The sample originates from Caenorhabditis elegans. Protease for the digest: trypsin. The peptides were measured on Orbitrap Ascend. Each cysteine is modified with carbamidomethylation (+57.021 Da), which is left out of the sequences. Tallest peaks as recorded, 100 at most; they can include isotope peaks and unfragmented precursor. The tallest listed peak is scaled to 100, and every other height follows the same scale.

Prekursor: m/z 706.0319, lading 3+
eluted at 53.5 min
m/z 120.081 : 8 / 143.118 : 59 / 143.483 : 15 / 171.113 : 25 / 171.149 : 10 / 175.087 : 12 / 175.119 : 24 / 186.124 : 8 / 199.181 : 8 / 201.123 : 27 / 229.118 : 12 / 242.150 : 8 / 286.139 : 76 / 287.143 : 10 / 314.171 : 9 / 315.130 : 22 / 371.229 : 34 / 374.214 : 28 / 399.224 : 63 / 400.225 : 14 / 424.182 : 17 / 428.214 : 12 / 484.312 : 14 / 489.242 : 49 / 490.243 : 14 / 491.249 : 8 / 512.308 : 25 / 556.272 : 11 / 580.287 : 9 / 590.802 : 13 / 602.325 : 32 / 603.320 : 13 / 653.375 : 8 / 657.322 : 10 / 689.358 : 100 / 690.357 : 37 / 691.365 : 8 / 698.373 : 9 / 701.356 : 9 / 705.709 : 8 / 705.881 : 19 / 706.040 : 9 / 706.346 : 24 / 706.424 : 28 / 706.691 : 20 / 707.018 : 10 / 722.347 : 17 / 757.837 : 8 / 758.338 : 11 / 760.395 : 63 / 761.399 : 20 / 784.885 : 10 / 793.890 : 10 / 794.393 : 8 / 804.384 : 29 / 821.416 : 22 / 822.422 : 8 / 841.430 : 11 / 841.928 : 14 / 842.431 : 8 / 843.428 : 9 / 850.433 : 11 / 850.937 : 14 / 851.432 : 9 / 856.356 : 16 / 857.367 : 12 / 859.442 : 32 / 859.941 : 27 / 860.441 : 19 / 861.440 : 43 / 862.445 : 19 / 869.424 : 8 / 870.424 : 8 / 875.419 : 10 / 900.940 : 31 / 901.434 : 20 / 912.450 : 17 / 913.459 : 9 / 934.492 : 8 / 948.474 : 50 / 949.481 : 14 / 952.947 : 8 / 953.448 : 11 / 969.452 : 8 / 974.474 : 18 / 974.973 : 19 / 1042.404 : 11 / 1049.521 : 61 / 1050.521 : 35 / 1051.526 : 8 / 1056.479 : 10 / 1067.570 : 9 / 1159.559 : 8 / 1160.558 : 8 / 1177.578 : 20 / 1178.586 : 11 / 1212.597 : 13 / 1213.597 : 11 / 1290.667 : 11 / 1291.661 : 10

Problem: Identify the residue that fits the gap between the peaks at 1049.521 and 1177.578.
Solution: Taking the difference yields 128.057, in agreement with glutamine (Q), residue mass 128.059.

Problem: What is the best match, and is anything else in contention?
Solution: GIDIIN[Deamidated]AQLQTSTASIDAQR, probability 95%

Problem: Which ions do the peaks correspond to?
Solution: 175.119 [y1]; 374.214 [y3]; 489.242 [y4]; 602.325 [y5]; 689.358 [y6]; 760.395 [y7]; 861.440 [y8]; 948.474 [y9]; 1049.521 [y10]; 1177.578 [y11]; 1290.667 [y12]; 859.442 [y16(2+)]; 171.113 [b2]; 286.139 [b3]; 399.224 [b4]; 512.308 [b5]; 698.373 [b7]; 1067.570 [b10]; 843.428 [y8-H2O]; 1160.558 [y11-NH3]; 580.287 [y11-H2O(2+)]; 701.356 [y13-NH3(2+)]; 793.890 [y15-H2O(2+)]; 850.433 [y16-H2O(2+)]; 143.118 [a2]; 371.229 [a4]; 484.312 [a5]; 201.123 [int. SI]; 229.118 [int. ID]; 242.150 [int. QL]; 315.130 [int. N[Deamidated]AQ]; 428.214 [int. IN[Deamidated]AQ]; 287.143 [b3 13C]; 400.225 [b4 13C]; 490.243 [y4 13C]; 491.249 [y4 13C2]; 690.357 [y6 13C]; 691.365 [y6 13C2]; 761.399 [y7 13C]; 794.393 [y15-H2O(2+) 13C]; 850.937 [y16-H2O(2+) 13C]; 851.432 [y16-H2O(2+) 13C2]; 859.941 [y16(2+) 13C]; 860.441 [y16(2+) 13C2]; 862.445 [y8 13C]; 949.481 [y9 13C]; 1050.521 [y10 13C]; 1051.526 [y10 13C2]; 1178.586 [y11 13C]; 1291.661 [y12 13C]

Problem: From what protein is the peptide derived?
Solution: Chromosome condensation protein dpy-27 (dpy-27, P48996), residues 981 to 1000.

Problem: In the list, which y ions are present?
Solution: y1, y3, y4, y5, y6, y7, y8, y9, y10, y11, y12 and y16.